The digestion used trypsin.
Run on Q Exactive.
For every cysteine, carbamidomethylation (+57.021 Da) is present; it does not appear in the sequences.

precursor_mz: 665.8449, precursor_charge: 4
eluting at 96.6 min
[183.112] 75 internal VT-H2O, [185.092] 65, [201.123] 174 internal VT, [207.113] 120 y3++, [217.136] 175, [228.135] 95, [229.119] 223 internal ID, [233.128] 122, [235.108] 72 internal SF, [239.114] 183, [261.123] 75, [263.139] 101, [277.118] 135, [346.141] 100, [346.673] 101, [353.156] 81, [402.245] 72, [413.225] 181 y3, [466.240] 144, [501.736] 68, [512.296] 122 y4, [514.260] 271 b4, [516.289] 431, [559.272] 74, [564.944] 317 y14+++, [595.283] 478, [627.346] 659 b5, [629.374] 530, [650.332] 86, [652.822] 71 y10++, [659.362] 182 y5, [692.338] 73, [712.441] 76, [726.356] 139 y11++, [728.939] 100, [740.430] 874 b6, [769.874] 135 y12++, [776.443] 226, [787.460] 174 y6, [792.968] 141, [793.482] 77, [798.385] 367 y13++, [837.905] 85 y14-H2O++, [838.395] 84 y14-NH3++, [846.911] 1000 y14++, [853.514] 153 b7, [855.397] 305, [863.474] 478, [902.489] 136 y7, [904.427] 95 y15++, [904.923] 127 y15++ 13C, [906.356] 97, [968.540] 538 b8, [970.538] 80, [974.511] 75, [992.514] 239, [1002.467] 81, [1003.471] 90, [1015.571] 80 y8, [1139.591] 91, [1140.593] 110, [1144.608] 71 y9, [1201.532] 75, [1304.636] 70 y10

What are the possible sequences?
ERIDLLLDPGSFCELDKFVTHR
Probability: 0.99
Looks chimeric with: THNLEPYFESFINNLR (3+, m/z 665.33): b2 239.114, b3 353.156, y3 402.245, b4 466.240, y4 516.289, b5 595.283, y5 629.374, b6 692.338, y6 776.443, b7 855.397, y7 863.474, y8 992.514, b8 1002.467, y9 1139.591